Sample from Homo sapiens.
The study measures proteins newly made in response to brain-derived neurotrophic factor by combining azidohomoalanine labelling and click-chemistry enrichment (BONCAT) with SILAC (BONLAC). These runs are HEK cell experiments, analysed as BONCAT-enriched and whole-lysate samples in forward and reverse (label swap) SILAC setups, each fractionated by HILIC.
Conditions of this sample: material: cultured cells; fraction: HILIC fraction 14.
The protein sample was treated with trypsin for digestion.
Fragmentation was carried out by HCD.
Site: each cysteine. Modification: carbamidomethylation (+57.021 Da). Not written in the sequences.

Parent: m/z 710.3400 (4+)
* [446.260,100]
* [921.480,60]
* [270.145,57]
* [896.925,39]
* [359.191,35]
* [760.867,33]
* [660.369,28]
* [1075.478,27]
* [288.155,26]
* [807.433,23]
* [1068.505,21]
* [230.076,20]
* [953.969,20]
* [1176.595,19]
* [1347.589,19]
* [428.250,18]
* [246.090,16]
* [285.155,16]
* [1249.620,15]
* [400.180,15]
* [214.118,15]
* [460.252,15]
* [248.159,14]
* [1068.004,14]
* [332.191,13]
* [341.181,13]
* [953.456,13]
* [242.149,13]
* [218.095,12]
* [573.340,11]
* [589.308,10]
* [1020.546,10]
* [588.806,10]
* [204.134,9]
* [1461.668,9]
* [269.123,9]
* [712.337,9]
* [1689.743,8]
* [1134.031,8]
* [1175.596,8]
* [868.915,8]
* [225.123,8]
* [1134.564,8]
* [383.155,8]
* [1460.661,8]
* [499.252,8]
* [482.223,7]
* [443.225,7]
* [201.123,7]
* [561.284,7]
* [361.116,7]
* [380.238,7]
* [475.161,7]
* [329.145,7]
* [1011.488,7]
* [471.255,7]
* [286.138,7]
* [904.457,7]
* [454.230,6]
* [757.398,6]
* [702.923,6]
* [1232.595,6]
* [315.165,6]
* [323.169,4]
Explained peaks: 248.159 -> y2, 446.260 -> y4, 561.284 -> y5, 757.398 -> y7, 712.337 -> y12^2, 760.867 -> y13^2, 896.925 -> y16^2, 953.456 -> y17^2, 1068.004 -> y19^2, 288.155 -> b3, 359.191 -> b4, 428.250 -> y4-18, 270.145 -> b3-18, 341.181 -> b4-18, 201.123 -> internal-TV, 214.118 -> internal-VN, 218.095 -> internal-NM-28, 230.076 -> internal-ND, 246.090 -> internal-NM, 285.155 -> internal-AVN, 286.138 -> internal-DLG, 361.116 -> internal-MND, 400.180 -> internal-NDLG, 475.161 -> internal-NMND, 1068.505 -> y19^2+i
Rank 1: STVAVNMNDLGSQPHEDREPVDPTTK as its M+1 isotope
Confidence: strong
PTMs: none
Monoisotopic mass: 2836.3298 Da
Intensity explained: 53%
Backbone bonds with an ion: 11 of 25
From protein: Inositol 1,4,5-trisphosphate-gated calcium channel ITPR3 (ITPR3, Q14573)
Protein's organism: Homo sapiens
Observed mass: 2837.331 Da (M+1 peak)